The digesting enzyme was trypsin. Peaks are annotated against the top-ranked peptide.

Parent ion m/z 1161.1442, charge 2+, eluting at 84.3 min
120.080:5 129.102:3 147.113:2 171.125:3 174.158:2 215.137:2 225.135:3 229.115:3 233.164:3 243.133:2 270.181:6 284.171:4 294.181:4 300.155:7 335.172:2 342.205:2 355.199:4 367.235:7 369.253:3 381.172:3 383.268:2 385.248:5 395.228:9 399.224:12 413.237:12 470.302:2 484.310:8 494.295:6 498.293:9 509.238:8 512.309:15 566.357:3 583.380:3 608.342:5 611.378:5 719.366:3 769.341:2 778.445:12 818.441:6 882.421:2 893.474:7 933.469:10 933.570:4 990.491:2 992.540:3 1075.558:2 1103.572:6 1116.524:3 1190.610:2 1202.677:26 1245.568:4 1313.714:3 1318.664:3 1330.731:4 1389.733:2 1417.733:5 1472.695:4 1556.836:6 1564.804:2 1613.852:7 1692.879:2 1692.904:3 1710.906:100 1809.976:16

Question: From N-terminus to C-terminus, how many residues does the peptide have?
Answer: It has 22 residues.

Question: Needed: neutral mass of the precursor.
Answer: 2320.274 Da, from (m/z − 1.00728) × 2.

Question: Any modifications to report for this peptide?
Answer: No, nothing to report.

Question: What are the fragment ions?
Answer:
147.113	y1
294.181	y2
608.342	y5
778.445	y7
893.474	y8
992.540	y9
1202.677	y11
1330.731	y12
1556.836	y14
1613.852	y15
1710.906	y16
1809.976	y17
243.133	b2
300.155	b3
413.237	b4
512.309	b5
611.378	b6
129.102	y1-H2O
1313.714	y12-NH3
1692.904	y16-H2O
395.228	b4-H2O
494.295	b5-H2O
215.137	a2
385.248	a4
484.310	a5
583.380	a6
270.181	int(GLV)
383.268	int(IGLV)
509.238	int(PGPEQ)
120.080	immonium F

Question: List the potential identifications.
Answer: EIGLVVPGPEQPLVDGISQVFK
Confidence: confident

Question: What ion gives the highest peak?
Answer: m/z 1710.906, ion y16, the last 16 residues (PGPEQPLVDGISQVFK), charge 1+.

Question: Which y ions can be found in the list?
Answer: y1, y2, y5, y7, y8, y9, y11, y12, y14, y15, y16 and y17.